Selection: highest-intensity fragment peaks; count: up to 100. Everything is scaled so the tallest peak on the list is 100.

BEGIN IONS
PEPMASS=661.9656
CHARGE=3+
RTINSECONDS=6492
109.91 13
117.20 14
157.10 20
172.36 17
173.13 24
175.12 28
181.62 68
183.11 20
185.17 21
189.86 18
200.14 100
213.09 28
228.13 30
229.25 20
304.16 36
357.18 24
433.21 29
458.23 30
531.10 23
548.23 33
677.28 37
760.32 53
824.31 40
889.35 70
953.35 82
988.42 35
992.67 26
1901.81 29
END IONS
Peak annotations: 175.12 (y1+ +R); 304.16 (y2+ +E); 433.21 (y3+ +E); 548.23 (y4+ +D); 677.28 (y5+ +E); 824.31 (y6+ +M[Oxidation]); 953.35 (y7+ +E); 228.13 (b2+ +NI); 357.18 (b3+ +E); 458.23 (b4+ +T); 889.35 (y7-CH4SO+); 988.42 (y8-CH4SO+); 200.14 (a2+)
Best match: NIETVFDLVEM[Oxidation]EDEER (99%)
Modifications: oxidation on M11
Bonds covered: 10 of 15
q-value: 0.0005

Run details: The biological material was derived from Arabidopsis thaliana. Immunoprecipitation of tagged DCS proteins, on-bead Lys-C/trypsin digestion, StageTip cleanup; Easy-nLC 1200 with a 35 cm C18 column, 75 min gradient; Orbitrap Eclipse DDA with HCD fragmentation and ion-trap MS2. Sample details: genotype: DCS3 overexpression (HA tag); treatment: immunoprecipitation bait DCS3 (HA tag). Protein cleavage by trypsin. Fragmentation was carried out by HCD.